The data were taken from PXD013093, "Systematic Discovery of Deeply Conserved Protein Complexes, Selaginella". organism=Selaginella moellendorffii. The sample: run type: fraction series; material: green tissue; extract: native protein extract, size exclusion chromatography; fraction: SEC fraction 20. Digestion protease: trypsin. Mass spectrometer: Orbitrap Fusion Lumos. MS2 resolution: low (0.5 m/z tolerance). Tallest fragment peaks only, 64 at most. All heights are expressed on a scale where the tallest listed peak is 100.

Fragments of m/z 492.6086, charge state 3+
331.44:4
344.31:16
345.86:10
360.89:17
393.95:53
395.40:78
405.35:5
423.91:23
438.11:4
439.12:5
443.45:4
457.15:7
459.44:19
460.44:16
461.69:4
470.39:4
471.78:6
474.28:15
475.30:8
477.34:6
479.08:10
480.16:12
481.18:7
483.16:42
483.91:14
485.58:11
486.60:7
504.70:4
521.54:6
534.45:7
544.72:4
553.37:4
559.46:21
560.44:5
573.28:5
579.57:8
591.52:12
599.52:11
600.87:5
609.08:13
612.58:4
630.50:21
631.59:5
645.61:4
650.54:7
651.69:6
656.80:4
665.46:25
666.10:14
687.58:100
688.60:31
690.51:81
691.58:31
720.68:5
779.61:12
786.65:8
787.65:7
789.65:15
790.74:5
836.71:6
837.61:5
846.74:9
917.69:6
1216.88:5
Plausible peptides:
#1 YDGVVGVVGAVEAIK: 0.99
Modifications: none
Chemical formula: C67H110N16O21
Error: +0.6 ppm
Matched intensity: 68%
Order not fixed by the main ion series: Y1-D2, G3-V4
Ions assigned: 331.44: y3, 344.31: y7^2+, 345.86: b7^2+, 393.95: y8^2+, 395.40: b8^2+, 423.91: b9^2+, 459.44: b10^2+, 460.44: y4, 521.54: y11^2+, 534.45: b5, 559.46: y5, 560.44: y5 isotope, 591.52: b6, 599.52: y13^2+, 609.08: b13^2+, 612.58: y6-18, 630.50: y6, 631.59: y6 isotope, 665.46: b14^2+, 687.58: y7, 688.60: y7 isotope, 690.51: b7, 691.58: b7 isotope, 786.65: y8, 789.65: b8, 790.74: b8 isotope, 917.69: b10, 1216.88: b13